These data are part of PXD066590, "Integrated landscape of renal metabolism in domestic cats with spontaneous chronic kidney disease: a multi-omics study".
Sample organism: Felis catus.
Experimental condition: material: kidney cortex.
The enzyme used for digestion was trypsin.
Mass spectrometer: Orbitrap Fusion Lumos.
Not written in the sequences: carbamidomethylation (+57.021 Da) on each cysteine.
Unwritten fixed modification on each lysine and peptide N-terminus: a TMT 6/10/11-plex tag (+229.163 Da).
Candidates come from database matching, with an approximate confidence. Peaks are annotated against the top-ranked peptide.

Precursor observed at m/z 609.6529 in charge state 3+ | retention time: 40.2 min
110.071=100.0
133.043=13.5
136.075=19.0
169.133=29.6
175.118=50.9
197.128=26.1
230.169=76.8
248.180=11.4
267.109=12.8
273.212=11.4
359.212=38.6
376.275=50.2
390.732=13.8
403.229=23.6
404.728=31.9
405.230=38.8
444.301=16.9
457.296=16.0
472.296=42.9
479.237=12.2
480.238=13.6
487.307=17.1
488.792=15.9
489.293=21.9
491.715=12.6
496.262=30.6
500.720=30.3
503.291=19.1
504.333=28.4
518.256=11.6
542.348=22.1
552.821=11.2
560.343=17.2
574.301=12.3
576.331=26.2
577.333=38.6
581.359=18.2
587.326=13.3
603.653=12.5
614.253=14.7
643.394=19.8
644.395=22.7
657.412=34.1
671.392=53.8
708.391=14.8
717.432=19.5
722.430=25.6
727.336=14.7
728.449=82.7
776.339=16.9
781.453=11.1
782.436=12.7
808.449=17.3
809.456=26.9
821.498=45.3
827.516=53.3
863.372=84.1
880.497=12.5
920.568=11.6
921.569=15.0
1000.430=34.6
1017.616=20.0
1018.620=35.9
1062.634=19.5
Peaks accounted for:
175.12: y1
403.23: y3
518.26: y4
776.34: y6
863.37: y7
1000.43: y8
500.72: y8++
457.30: b2
657.41: b4
728.45: b5
827.52: b6
491.72: y8-H2O++
603.65: p-H2O+++
110.07: Imm-H
230.17: intact tag
Interpretation: VQISAVHSEEDIDR
Confidence: very strong
Mods: only the fixed ones | Theoretical neutral mass: 1825.9373 Da | Mass error: -0.2 ppm | Matched intensity: 37% | Bonds covered: 9 of 13 | Taxon: Felis catus | Precursor neutral mass: 1825.937 Da